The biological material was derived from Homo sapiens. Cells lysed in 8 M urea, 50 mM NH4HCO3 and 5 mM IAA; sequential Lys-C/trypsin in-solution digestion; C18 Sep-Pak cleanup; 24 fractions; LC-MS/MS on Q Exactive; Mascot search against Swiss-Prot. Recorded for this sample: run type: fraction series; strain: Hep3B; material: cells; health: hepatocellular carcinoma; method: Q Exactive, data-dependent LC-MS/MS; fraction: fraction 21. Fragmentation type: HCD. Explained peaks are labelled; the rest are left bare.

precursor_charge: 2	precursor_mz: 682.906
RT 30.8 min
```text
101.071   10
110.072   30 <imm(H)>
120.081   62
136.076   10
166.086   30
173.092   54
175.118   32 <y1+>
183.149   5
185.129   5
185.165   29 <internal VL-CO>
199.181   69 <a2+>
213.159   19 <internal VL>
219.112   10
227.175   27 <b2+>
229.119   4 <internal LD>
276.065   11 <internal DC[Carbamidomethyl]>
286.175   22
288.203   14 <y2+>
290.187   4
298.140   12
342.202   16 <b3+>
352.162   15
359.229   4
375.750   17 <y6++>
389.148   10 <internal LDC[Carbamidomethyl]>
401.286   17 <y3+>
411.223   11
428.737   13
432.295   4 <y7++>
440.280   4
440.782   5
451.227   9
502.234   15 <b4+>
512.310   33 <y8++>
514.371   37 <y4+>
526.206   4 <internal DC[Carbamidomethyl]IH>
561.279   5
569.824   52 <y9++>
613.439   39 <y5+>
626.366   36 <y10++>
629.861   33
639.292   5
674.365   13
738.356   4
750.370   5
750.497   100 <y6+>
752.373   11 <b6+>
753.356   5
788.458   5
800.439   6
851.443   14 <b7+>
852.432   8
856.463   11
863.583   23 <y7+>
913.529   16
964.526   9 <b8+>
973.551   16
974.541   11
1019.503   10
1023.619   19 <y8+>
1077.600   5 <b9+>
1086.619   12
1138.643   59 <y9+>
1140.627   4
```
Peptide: LLDC[Carbamidomethyl]IHVLLIR, probability 99%
Molecular formula: C62H109N17O15S | Calculated monoisotopic mass: 1363.8010 Da | Protein match: Nuclear pore complex protein Nup155 (NUP155, O75694) | Position in protein: 1323-1333 | Protein's organism: Homo sapiens | Neutral mass: 1363.797 Da